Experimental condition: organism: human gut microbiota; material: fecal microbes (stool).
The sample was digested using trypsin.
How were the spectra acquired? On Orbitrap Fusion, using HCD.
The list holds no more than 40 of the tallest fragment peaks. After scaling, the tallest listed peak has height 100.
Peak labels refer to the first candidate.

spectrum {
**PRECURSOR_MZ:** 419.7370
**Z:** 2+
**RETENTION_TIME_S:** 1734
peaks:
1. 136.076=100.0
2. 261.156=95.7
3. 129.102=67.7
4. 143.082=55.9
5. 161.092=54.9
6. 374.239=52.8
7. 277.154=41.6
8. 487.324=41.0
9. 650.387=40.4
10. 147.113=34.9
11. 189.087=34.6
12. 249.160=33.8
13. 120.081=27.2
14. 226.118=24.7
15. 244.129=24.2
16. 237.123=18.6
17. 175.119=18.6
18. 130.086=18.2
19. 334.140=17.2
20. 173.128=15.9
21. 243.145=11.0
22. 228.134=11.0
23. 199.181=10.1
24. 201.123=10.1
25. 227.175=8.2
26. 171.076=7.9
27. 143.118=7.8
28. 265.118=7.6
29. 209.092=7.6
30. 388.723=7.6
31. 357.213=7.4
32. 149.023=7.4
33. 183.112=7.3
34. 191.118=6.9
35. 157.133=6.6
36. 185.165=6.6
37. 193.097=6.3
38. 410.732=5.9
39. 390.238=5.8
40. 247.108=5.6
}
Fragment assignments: [(129.102, "y1-H2O"), (130.086, "y1-NH3"), (136.076, "imm. Y"), (147.113, "y1"), (161.092, "a2"), (171.076, "b2-H2O"), (189.087, "b2"), (199.181, "LI-CO internal"), (227.175, "LI internal"), (228.134, "IN internal"), (237.123, "TY-CO internal"), (243.145, "y2-H2O"), (244.129, "y2-NH3"), (247.108, "TY-H2O internal"), (249.160, "YL-CO internal"), (261.156, "y2"), (265.118, "TY internal"), (277.154, "YL internal"), (334.140, "b3-H2O"), (357.213, "y3-NH3"), (374.239, "y3"), (390.238, "YLI internal"), (410.732, "p-H2O^2+"), (487.324, "y4"), (650.387, "y5")]
Possible peptides:
* STYLINK - almost certain
Precursor mass error: -0.2 ppm; Explained intensity: 78%; Cleavages seen: 5 of 6; Precursor neutral mass: 837.459 Da